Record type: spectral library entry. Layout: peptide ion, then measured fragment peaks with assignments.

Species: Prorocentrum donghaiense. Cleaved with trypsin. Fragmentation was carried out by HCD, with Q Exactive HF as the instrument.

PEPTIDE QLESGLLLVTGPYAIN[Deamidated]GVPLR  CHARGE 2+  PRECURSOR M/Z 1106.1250
pk 101.07 14.0 = a(1) / pk 102.06 7.7 = immonium E / pk 110.07 10.8 / pk 120.08 34.1 / pk 129.10 15.6 / pk 136.08 24.4 = immonium Y /
pk 147.11 13.5 / pk 159.09 24.2 / pk 169.13 9.4 = int VP-CO / pk 175.12 34.3 = y(1) / pk 183.15 8.6 = int PL-CO / pk 185.16 10.8 = int LV-CO /
pk 197.13 20.6 = int VP / pk 201.12 11.3 = int VT / pk 211.14 8.5 = int PL / pk 213.16 9.2 = int LV / pk 214.15 21.2 = a(2) / pk 224.14 9.2 = b(2)-H2O /
pk 225.12 13.1 = b(2)-NH3 / pk 227.17 7.8 = int LL / pk 228.13 10.0 / pk 240.13 7.6 = int SGL-H2O / pk 242.15 30.7 = b(2) / pk 256.09 11.2 = int ESG-H2O /
pk 258.14 14.8 = int SGL / pk 274.10 7.2 = int ESG / pk 353.18 8.4 = b(3)-H2O / pk 353.22 7.4 / pk 354.17 10.5 = b(3)-NH3 / pk 359.19 7.2 /
pk 368.23 10.9 = y(3)-NH3 / pk 369.18 11.2 = int N[Deamidated]GVP / pk 371.19 14.6 / pk 371.23 9.1 = int SGLL / pk 385.25 46.0 = y(3) / pk 387.19 7.8 = int LESG /
pk 480.21 30.2 / pk 482.26 14.1 / pk 484.31 7.7 / pk 497.24 8.9 = b(5)-H2O / pk 498.22 26.0 = b(5)-NH3 / pk 500.28 13.8 /
pk 515.25 7.3 = b(5) / pk 541.35 91.2 = y(5) / pk 583.31 10.5 / pk 595.34 11.3 / pk 610.32 12.2 = b(6)-H2O / pk 611.30 33.9 = b(6)-NH3 /
pk 613.36 12.3 / pk 628.33 16.7 = b(6) / pk 656.38 14.3 = y(6) / pk 723.40 14.5 = b(7)-H2O / pk 724.39 24.4 = b(7)-NH3 / pk 741.41 18.0 = b(7) /
pk 836.48 8.2 = b(8)-H2O / pk 837.47 8.4 = b(8)-NH3 / pk 840.48 9.6 / pk 854.49 10.2 = b(8) / pk 1100.61 38.6 = y(10) / pk 1157.63 69.4 = y(11) /
pk 1258.68 100.0 = y(12) / pk 1357.75 64.9 = y(13) / pk 1470.83 50.1 = y(14) / pk 1583.91 21.9 = y(15)
Confidence: 99%